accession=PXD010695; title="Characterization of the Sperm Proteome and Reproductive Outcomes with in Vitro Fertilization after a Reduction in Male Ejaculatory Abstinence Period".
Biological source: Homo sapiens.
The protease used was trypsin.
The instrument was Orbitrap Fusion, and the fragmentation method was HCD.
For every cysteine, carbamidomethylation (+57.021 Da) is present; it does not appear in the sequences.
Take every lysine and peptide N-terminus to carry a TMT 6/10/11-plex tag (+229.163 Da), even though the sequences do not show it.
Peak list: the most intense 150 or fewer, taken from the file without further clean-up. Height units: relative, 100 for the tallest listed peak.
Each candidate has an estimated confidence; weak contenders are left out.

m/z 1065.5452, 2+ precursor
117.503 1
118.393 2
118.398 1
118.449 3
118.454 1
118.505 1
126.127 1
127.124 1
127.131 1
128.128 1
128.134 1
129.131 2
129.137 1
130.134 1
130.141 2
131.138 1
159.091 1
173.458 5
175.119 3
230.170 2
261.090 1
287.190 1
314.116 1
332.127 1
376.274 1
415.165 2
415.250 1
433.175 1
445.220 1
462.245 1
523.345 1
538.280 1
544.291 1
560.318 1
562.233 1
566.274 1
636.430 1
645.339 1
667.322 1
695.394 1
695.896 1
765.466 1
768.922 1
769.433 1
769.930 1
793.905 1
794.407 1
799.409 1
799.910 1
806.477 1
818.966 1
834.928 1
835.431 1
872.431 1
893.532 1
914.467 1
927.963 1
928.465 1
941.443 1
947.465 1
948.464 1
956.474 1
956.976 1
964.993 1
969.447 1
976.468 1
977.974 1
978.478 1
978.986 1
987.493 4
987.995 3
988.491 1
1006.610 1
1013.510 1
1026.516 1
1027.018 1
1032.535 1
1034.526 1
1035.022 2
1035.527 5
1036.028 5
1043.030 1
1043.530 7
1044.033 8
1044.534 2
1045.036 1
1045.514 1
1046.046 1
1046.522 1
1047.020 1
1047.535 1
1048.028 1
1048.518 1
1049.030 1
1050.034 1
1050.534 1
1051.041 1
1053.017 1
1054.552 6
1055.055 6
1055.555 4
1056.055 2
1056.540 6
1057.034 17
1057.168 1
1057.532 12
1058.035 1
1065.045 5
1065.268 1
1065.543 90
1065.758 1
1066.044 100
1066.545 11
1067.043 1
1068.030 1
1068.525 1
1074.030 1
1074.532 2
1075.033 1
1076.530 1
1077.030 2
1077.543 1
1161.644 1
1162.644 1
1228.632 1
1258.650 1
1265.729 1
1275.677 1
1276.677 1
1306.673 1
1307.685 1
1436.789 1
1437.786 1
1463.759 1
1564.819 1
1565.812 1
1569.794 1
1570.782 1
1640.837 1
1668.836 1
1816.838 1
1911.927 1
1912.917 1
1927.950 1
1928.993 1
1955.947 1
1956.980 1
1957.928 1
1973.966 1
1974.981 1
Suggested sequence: GQETSTNPIASIFAWTR and a sodium ion in place of a proton (+21.982 Da), position not fixed by the fragments (leaning)
What each peak is: 175.119 [y1 +R]; 462.245 [y3 +WT]; 1161.644 [y10]; 1275.677 [y11 +N]; 1463.759 [y13 +ST]; 1564.819 [y14 +T]; 287.190 [b1 +G]; 415.250 [b2 +Q]; 566.274 [b3 +E(+21.98)]; 667.322 [b4 +T]; 969.447 [b7 +STN]; 1668.836 [b14]; 1955.947 [b16 +WT]; 445.220 [y3-NH3]; 1258.650 [y11-NH3]; 538.280 [a3]; 941.443 [a7]; 1640.837 [a14]; 1056.540 [parent-H2O²⁺]; 1057.034 [parent-NH3²⁺]; 1065.543 [parent²⁺]; 159.091 [Imm-W]; 230.170 [tag ion]; 126.127 [reporter ion]; 127.124 [reporter ion]; 127.131 [reporter ion]; 128.128 [reporter ion]; 128.134 [reporter ion]; 129.131 [reporter ion]; 129.137 [reporter ion]; 130.134 [reporter ion]; 130.141 [reporter ion]; 131.138 [reporter ion]; 1057.532 [parent-NH3²⁺ isotope]; 1058.035 [parent-NH3²⁺ 2nd isotope]; 1066.044 [parent²⁺ isotope]; 1066.545 [parent²⁺ 2nd isotope]; 1067.043 [parent²⁺ 3rd isotope]; 1162.644 [y10 isotope]; 1276.677 [y11 isotope]; 1565.812 [y14 isotope]